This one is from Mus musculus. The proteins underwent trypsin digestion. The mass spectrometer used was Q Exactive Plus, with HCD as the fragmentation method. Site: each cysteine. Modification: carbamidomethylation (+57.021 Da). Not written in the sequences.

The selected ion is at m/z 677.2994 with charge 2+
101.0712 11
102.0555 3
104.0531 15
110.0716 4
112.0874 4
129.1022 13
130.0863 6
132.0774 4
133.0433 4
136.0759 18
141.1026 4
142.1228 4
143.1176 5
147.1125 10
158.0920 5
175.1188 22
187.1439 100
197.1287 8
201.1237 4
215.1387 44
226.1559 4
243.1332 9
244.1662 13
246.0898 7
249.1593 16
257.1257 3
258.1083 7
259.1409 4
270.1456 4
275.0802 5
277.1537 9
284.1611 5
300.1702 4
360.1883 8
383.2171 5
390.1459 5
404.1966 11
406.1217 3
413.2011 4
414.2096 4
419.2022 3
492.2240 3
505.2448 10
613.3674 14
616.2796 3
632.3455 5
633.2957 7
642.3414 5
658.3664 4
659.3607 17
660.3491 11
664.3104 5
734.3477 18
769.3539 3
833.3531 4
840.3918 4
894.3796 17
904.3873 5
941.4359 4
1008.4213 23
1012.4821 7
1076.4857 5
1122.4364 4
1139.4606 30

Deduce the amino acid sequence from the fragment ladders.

The neutral mass of the precursor (m/z 677.2994, 2+) is 1352.584 Da.

Beginning at water plus a proton (19.018), read the y ions from the C-terminus:
y1 147.1125: +128.0947 = K
y2 244.1662: +97.0537 = P
y3 404.1966: +160.0304 = C(+57.02)
y4 505.2448: +101.0482 = T
y5 633.2957: +128.0509 = Q
y6 734.3477: +101.0520 = T
y7 894.3796: +160.0319 = C(+57.02)
y8 1008.4213: +114.0417 = N
y9 1139.4606: +131.0393 = M
What is left from the last y ion to MH+: 214.13 = perhaps L/I + T (order unknown)

That gives {214.13}MNCTQTCPK; these steps do not settle the rest.

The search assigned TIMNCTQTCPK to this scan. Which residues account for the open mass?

214.13: TI, 214.132 by calculation
The whole peptide comes to 1352.589 Da, against 1352.584 measured.

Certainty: 99%
What each peak is:
- imm Q, 101.07
- imm M, 104.05
- y1-H2O, 129.10
- y1-NH3, 130.09
- imm C(cam), 133.04
- y1, 147.11
- a2, 187.14
- b2-H2O, 197.13
- b2, 215.14
- y2-H2O, 226.16
- y2, 244.17
- internal MN, 246.09
- internal NC, 275.08
- internal CTQ, 390.15
- y3, 404.20
- internal MNC, 406.12
- y4, 505.24
- y5-NH3, 616.28
- y5, 633.30
- y6, 734.35
- y7, 894.38
- y8, 1008.42
- y9-NH3, 1122.44
- y9, 1139.46